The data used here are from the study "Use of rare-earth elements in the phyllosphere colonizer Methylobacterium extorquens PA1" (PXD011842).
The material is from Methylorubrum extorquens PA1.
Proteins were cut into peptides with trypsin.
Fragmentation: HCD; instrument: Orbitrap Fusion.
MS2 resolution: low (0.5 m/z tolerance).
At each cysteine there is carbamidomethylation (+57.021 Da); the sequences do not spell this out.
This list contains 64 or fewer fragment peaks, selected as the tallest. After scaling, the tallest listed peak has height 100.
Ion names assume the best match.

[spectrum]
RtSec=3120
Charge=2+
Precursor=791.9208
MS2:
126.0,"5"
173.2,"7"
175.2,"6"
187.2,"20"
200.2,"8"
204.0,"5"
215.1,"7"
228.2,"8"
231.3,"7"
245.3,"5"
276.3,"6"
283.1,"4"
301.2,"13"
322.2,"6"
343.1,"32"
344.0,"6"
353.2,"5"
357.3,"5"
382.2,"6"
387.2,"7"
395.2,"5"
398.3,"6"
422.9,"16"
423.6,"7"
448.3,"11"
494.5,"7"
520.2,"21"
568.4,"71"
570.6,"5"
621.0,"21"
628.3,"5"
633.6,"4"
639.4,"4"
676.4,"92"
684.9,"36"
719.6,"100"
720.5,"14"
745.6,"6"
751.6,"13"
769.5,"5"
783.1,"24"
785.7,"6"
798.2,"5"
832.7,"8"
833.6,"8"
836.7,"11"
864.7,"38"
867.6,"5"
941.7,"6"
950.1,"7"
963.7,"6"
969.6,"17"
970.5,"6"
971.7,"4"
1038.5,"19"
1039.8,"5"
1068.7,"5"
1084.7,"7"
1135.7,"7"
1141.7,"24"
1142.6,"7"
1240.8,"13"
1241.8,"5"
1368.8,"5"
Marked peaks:
* 175.2 = y1
* 187.2 = a2
* 322.2 = y2
* 343.1 = b3
* 494.5 = y4
* 621.0 = y11++
* 684.9 = y12++
* 719.6 = y6
* 720.5 = y6 M+1
* 751.6 = b7
* 783.1 = precursor-H2O++
* 832.7 = y7
* 836.7 = a8
* 864.7 = b8
* 969.6 = y8
* 970.5 = y8 M+1
* 1084.7 = y9
* 1141.7 = y10
* 1240.8 = y11
* 1241.8 = y11 M+1
* 1368.8 = y12
Match: TIQVGDHLPQATFR (prob. 0.99)
Modifications: none
Chemical formula: C70H111N21O21
Calculated mass: 1581.8263 Da
Error: +0.4 ppm
Share of listed intensity explained: 48%
Bond coverage: 10 of 13
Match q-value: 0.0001
Observed mass: 1581.827 Da